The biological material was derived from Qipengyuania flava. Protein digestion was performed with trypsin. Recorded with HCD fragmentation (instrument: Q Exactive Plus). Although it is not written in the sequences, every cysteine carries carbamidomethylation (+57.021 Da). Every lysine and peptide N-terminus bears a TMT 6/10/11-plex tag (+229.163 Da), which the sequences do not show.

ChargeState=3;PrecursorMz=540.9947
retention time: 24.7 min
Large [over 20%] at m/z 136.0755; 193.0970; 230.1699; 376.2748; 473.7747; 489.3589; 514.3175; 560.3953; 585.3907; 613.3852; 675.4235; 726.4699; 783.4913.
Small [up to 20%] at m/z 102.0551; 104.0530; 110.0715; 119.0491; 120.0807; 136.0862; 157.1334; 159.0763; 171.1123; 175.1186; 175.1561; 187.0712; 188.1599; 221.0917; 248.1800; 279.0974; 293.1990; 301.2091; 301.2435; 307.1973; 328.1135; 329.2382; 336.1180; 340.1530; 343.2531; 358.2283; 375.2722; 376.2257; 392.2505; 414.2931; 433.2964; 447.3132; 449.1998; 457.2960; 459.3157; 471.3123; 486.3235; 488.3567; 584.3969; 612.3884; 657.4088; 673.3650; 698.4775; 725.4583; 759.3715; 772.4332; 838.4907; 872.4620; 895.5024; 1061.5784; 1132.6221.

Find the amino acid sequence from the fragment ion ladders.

Precursor neutral mass is 1619.962 Da (m/z 540.9947, charge state 3+).

In the y series, reading runs from the C-terminus and begins at water plus a proton (19.018):
y1 376.2748: +357.2570 = K(+229.16)
y2 489.3589: +113.0841 = L/I
y3 560.3953: +71.0364 = A
y4 675.4235: +115.0282 = D
y5 838.4907: +163.0672 = Y
y6 895.5024: +57.0117 = G
Step from the final y ion to the whole peptide (MH+): 725.47 = unidentified residues

b series from the N-terminal end, starting value H+ (1.007):
b1 329.2382: +328.2309 = V with the terminal +229.16
b2 457.2960: +128.0578 = Q
b3 514.3175: +57.0215 = G
b4 613.3852: +99.0677 = V
b5 726.4699: +113.0847 = L/I
b6 783.4913: +57.0214 = G
b8 1061.5784: +278.0871 = possibly D + Y, or M + M(+15.99) (order not shown)
b9 1132.6221: +71.0437 = A
The gap from the last b ion to the whole peptide (MH+, less water) is 470.34, which corresponds to possibly K(+229.16) + L/I (order not shown)

The peptide matched here is VQGVLGYDALK; its mass is calculated as 1619.965 Da. The ladders do not distinguish L from I.

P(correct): 99%
Matched peaks: 376.2748 (y1) | 136.0755 (immonium Y) | 613.3852 (b4) | 489.3589 (y2) | 783.4913 (b6) | 514.3175 (b3) | 560.3953 (y3) | 230.1699 (tag ion) | 726.4699 (b5) | 675.4235 (y4) | 193.0970 (internal GY-CO) | 585.3907 (a4) | 221.0917 (internal GY) | 329.2382 (b1) | 336.1180 (internal GYD) | 279.0974 (internal YD) | 457.2960 (b2) | 1061.5784 (b8) | 895.5024 (y6) | 449.1998 (internal LGYD) | 301.2435 (a1) | 657.4088 (y4-H2O) | 159.0763 (internal DA-CO) | 698.4775 (a5) | 171.1123 (internal LG) | 187.0712 (internal DA) | 838.4907 (y5) | 1132.6221 (b9) | 486.3235 (a3)